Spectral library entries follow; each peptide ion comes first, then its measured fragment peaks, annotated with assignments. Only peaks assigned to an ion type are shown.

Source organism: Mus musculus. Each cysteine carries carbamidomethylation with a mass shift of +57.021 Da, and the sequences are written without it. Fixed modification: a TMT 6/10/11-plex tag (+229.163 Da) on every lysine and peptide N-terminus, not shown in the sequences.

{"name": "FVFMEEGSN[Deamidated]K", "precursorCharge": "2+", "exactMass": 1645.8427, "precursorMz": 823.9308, "peakList": {"120.0813": [17, "imm. F"], "230.1709": [100, "intact tag"], "247.1446": [3, "internal VF"], "349.2445": [19, "a1"], "376.2767": [37, "y1"], "377.2396": [41, "b1"], "448.3134": [9, "a2"], "476.3083": [24, "b2"], "491.3043": [4, "y2"], "578.3362": [3, "y3"], "595.3817": [4, "a3"], "623.3773": [16, "b3"], "635.3585": [9, "y4"], "754.4184": [7, "b4"], "764.4017": [5, "y5"], "855.4684": [2, "a5"], "883.4605": [6, "b5"], "893.4440": [4, "y6"], "1012.5074": [3, "b6"], "1024.4847": [4, "y7"], "1171.5527": [4, "y8"]}}
Confidence: 99%